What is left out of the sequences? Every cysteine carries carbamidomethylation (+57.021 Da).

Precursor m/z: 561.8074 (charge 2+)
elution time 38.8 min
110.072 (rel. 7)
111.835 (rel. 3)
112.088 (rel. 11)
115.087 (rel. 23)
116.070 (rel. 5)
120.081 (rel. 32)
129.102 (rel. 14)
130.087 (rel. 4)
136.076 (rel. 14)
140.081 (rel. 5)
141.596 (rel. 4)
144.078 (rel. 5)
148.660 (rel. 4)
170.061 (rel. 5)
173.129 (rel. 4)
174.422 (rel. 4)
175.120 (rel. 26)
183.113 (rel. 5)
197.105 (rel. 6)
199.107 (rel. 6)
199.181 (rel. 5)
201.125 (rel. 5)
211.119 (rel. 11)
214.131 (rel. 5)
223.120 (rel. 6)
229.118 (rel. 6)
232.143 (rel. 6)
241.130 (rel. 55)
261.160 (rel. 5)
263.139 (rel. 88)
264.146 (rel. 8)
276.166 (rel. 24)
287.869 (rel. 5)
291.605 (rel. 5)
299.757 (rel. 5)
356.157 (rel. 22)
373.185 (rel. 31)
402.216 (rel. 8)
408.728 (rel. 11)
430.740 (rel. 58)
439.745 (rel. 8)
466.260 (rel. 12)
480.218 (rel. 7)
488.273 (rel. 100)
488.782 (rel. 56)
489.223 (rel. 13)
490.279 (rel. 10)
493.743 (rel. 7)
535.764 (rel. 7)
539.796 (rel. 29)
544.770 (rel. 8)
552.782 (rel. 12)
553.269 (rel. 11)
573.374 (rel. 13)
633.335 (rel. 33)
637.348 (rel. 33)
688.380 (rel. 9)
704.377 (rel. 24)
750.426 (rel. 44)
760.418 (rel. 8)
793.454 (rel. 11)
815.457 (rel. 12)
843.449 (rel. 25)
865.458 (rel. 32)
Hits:
- TRDLFARPF (prob. 0.99)
Formula: C52H79N15O13
Calculated monoisotopic mass: 1121.5982 Da
Matched intensity: 48%
Backbone bonds with an ion: 6 of 8
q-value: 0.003
Order not fixed by the main ion series: T1-R2, P8-F9
Fragment annotation:
y2 +PF 263.14
y4 +AR 490.28
y5 +F 637.35
y6 +L 750.43
y7 +D 865.46
b3 +TRD 373.19
b5 +LF 633.34
b6 +A 704.38
b7^2+ +R 430.74
y3-17 402.22
b2-17 241.13
b3-17 356.16
b7-17 843.45
internal-DL-28 201.13
internal-DL 229.12
internal-LF 261.16
imm. R-17 112.09
imm. F 120.08

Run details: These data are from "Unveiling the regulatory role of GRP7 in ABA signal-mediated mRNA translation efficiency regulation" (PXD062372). The biological source of the sample is Arabidopsis thaliana. Recorded for this sample: material: seedlings, 3 days old; strain: Col-0; genotype: pACTIN2::FLAG-eL18y transgenic; extract: anti-FLAG immunoprecipitate; method: in-gel digest, nanoLC-MS/MS Q Exactive. enzyme=trypsin. Peptide fragmentation: HCD.